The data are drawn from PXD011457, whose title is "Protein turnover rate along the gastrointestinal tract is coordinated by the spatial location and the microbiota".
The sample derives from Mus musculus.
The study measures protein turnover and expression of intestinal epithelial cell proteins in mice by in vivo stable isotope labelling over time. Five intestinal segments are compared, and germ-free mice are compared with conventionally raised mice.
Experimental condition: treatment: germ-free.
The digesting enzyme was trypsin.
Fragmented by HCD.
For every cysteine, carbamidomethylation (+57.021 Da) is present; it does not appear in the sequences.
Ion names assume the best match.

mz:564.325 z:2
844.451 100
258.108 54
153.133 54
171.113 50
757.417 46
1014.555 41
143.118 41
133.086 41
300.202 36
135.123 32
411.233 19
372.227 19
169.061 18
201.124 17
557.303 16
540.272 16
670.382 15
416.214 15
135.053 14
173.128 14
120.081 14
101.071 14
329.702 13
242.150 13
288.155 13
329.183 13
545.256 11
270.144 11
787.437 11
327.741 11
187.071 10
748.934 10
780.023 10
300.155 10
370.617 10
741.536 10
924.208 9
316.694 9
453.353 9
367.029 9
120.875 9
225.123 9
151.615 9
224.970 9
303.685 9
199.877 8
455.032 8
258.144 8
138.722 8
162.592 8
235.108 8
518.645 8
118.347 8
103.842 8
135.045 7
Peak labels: y1 +K(+6) = 153.133, y2 +F = 300.202, y4 +QE = 557.303, y5 +L = 670.382, y6 +S = 757.417, y7 +S = 844.451, y9 +GI = 1014.555, b2 +LG = 171.113, y1-H2O = 135.123, y3-H2O = 411.233, y4-NH3 = 540.272, a2 = 143.118, internal IS-CO = 173.128, internal IS = 201.124, internal LQ = 242.150, internal QE = 258.108, internal GIS = 258.144, internal ISS-H2O = 270.144, internal ISS = 288.155, internal SLQ = 329.183, internal SSLQ = 416.214, immonium Q = 101.071, immonium F = 120.081
Proposed peptide: LGISSLQEFK(+6)
Confidence in the match: near certain
Lower-ranked matches: none close
PTMs: a heavy SILAC label on K10 | Calculated monoisotopic mass: 1126.6330 Da | Intensity explained: 65% | Bonds covered: 8 of 9 | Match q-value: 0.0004